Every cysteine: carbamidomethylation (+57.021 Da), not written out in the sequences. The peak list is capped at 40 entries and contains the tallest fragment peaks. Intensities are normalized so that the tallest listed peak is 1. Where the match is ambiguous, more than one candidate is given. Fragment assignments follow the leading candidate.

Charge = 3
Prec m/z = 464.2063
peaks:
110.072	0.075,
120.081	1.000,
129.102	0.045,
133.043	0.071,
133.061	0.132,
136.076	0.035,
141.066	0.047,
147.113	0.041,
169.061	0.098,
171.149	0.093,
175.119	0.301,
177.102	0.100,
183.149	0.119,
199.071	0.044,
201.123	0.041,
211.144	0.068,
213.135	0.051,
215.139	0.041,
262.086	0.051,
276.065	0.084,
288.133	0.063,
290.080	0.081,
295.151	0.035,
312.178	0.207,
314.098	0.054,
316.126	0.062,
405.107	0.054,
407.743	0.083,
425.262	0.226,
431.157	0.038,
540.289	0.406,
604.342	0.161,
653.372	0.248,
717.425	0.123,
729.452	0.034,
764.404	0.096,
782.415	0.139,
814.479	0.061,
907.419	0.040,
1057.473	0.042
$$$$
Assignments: 175.119 y1 +R, 312.178 y2 +H, 425.262 y3 +I, 213.135 y3^2, 540.289 y4 +D, 653.372 y5 +I, 782.415 y6 +E, 1057.473 y8 +DC, 295.151 y2-17, 764.404 y6-18, 169.061 b2-18, 316.126 b3-18, 431.157 b4-18, 262.086 internal-CE-28, 276.065 internal-DC, 290.080 internal-CE, 405.107 internal-DCE, 110.072 Imm-H, 120.081 Imm-F, 133.043 Imm-C(cam)
Best hit: EGFDCEIDIHR
Certainty: 99%
Formula: C58H87N17O21S | Explained intensity: 70% | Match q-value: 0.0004 | Neutral mass: 1389.597 Da | Order taken from the database: E1-F3, D4-C5

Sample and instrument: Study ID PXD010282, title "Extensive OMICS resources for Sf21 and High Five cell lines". The study covers Spodoptera frugiperda and Trichoplusia ni. Recorded for this sample: strain: Sf21; material: cells; extract: tryptic peptides, high pH reversed-phase prefractionated; method: MaxQuant Andromeda peak list, HCD FTMS. Protease: trypsin. Peaks come from MaxQuant's processed lists, in which most multiply charged fragments are given as 1+.